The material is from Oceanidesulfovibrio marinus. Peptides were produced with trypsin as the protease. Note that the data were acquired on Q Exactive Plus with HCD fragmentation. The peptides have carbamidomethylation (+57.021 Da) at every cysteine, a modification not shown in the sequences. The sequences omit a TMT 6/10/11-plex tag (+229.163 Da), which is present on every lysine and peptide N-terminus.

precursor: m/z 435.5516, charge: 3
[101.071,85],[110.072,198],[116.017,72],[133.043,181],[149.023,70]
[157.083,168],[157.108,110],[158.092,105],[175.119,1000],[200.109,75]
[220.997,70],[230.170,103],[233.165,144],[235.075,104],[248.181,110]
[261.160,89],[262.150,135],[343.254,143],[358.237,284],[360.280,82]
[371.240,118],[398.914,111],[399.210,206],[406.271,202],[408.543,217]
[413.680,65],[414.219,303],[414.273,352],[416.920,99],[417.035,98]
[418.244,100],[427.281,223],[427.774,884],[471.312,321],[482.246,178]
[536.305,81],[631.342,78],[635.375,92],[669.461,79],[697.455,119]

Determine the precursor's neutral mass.
1303.633 Da. Working: subtract the proton mass 1.00728 from the m/z, then multiply by 3.

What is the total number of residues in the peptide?
8 amino acid residues.

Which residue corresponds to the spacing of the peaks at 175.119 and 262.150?
For a gap of 87.031, the match is serine (S), with residue mass 87.032.

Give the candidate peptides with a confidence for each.
LQCQM(+15.99)HSR
Reliability: 99%

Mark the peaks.
- 175.119: y1
- 262.150: y2
- 399.210: y3
- 200.109: y3 2+
- 343.254: b1
- 471.312: b2
- 631.342: b3
- 157.108: y1-H2O
- 158.092: y1-NH3
- 482.246: y4-CH4SO
- 414.219: p-CH4SO 3+
- 101.071: Q immonium
- 110.072: H immonium
- 133.043: C(cam) immonium
- 230.170: cleaved tag

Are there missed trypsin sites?
No, none.

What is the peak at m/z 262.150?
At m/z 262.150 the ion is y2, which denotes the last 2 residues (SR), charge 1+.